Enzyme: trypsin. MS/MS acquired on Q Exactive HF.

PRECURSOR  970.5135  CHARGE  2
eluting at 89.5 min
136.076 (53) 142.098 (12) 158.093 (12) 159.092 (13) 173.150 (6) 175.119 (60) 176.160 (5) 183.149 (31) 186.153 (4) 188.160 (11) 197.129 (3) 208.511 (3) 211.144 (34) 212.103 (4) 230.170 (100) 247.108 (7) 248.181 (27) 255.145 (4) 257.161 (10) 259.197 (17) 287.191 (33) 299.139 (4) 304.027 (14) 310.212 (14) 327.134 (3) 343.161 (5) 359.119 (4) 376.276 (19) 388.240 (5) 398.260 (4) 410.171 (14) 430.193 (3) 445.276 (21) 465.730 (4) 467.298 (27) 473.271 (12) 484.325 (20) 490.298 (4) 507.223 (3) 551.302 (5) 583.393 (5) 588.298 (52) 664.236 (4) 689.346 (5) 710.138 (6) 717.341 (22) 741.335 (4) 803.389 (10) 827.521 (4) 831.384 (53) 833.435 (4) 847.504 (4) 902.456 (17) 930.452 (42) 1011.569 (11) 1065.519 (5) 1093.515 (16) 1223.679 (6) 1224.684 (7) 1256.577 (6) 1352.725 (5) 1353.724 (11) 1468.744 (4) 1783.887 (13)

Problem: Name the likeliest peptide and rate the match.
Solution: (tmt)-GWDENVYYTVPLVR
Match confidence: 0.99

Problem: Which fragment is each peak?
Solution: intact tag (230.17); y1 (175.12); b5 (831.38); imm(Y) (136.08); b3 (588.30); b6 (930.45); internal PL (211.14); b1 (287.19); internal PL-CO (183.15); y4-NH3 (467.30); b4 (717.34); a2 (445.28); y4 (484.33); a6 (902.46); a1 (259.20); b7 (1093.52); internal VPL (310.21); imm(W) (159.09); y1-NH3 (158.09); b2 (473.27); a5 (803.39); y2-NH3 (257.16); y10 13C (1224.68); b8 (1256.58); y10 (1223.68); y5 (583.39); y11 (1352.73); a7 (1065.52); a4 (689.35); internal ENV (343.16); internal DEN (359.12); internal YY-CO (299.14); y7 (847.50); internal YY (327.13); internal VP (197.13)

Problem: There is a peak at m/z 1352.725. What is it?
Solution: m/z 1352.725 is y11: the last 11 residues (ENVYYTVPLVR), charge 1+.

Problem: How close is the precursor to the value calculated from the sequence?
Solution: Theoretical m/z 970.5094; mass error +4.2 ppm.

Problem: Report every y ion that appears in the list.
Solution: y1, y4, y5, y7, y10 and y11.